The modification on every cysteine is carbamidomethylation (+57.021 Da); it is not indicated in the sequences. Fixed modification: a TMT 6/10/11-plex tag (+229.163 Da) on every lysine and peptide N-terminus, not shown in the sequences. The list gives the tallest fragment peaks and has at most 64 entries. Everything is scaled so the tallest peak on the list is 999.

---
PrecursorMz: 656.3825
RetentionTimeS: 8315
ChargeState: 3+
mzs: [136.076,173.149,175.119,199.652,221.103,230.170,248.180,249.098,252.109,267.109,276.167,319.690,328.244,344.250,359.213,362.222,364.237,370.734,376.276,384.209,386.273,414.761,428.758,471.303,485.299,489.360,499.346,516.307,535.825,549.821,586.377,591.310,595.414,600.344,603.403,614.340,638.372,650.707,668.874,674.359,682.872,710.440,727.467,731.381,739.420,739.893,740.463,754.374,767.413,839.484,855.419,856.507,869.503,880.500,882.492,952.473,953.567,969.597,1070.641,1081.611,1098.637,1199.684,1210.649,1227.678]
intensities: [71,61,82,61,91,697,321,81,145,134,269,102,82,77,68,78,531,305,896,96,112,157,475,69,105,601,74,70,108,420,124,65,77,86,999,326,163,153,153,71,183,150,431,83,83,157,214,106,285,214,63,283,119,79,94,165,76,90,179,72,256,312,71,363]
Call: RILDEIEEHNIK (confidence 99%)
Calculated monoisotopic mass: 1966.1253 Da | Mass error: +0.2 ppm | Matched intensity: 74% | Bond coverage: 9 of 11 | From protein: Septin-2 (SEPTIN2, Q15019) | Protein's organism: Homo sapiens | Neutral mass: 1966.126 Da | Order not fixed by the main ion series: I2-D4
Explained peaks: 230.17 intact tag; 249.10 EH-H2O internal; 252.11 HN internal; 267.11 EH internal; 362.22 y4-NH3++; 364.24 b4++; 370.73 y4++; 376.28 y1; 386.27 b1; 428.76 b5++; 485.30 b6++; 489.36 y2; 549.82 b7++; 586.38 y3-NH3; 595.41 b3-NH3; 603.40 y3; 614.34 b8++; 650.71 prec-NH3+++; 674.36 b9-NH3++; 682.87 b9++; 710.44 b4-NH3; 727.47 b4; 731.38 b10-NH3++; 739.89 b10++; 740.46 y4; 839.48 b5-NH3; 856.51 b5; 869.50 y5; 969.60 b6; 1070.64 a7; 1081.61 b7-NH3; 1098.64 b7; 1199.68 a8; 1210.65 b8-NH3; 1227.68 b8

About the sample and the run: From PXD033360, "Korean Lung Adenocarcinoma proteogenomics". Taxonomy: Homo sapiens. Conditions of this sample: material: lung tissue; clinical group: never-smoker lung adenocarcinoma without EGFR or ALK alteration; extract: tryptic peptides, high-pH reversed-phase fraction, global proteome; fraction: 12. The digestion used trypsin. Note that the data were acquired on Q Exactive with HCD fragmentation.